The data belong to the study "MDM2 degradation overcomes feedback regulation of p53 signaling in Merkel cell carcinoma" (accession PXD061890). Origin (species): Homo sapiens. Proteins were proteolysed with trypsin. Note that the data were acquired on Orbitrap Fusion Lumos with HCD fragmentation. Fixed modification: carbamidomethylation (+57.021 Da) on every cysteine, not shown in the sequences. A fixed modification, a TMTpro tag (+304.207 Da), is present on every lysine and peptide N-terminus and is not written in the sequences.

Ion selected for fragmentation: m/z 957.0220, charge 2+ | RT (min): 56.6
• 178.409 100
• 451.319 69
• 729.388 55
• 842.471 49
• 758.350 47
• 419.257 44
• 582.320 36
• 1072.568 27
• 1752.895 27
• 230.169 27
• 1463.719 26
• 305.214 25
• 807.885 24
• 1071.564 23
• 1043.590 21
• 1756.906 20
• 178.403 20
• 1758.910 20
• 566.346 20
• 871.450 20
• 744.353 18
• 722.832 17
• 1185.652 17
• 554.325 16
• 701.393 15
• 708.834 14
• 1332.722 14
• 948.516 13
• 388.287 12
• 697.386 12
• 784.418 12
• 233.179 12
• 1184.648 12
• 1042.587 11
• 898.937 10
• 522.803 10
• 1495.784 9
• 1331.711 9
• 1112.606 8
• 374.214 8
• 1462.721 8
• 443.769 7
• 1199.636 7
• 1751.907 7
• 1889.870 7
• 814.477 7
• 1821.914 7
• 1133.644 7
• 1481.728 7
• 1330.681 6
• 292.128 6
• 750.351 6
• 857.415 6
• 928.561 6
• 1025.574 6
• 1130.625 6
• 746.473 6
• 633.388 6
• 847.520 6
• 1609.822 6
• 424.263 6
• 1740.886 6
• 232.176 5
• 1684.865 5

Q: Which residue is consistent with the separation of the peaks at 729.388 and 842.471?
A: It works out to 113.083, which fits leucine or isoleucine (L/I) (residue mass 113.084).

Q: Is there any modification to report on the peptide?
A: Nope.

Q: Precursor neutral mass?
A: From (m/z − 1.00728) × 2 we get 1912.029 Da.

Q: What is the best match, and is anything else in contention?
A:
  NYFLLSSSMDK [very strong, 99%]

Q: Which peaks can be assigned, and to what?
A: y1 at 451.319 | b3 at 729.388 | b4 at 842.471 | b1 at 419.257 | b2 at 582.320 | y7+i at 1072.568 | intact tag at 305.214 | y7 at 1071.564 | y2 at 566.346 | y5 at 871.450 | y8+i at 1185.652 | a2 at 554.325 | a3 at 701.393 | y9+i at 1332.722 | y3 at 697.386 | y4 at 784.418 | y8 at 1184.648 | b6 at 1042.587 | y9 at 1331.711 | b10 at 1462.721 | a4 at 814.477

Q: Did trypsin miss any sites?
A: Missed sites: 0.

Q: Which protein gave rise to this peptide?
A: WD repeat-containing protein 44 (WDR44, Q5JSH3), residues 618 to 628.

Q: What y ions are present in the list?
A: y1, y2, y3, y4, y5, y7, y8 and y9.

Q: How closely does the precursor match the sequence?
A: The calculated m/z equals 957.0203; accordingly, the error equals +1.7 ppm.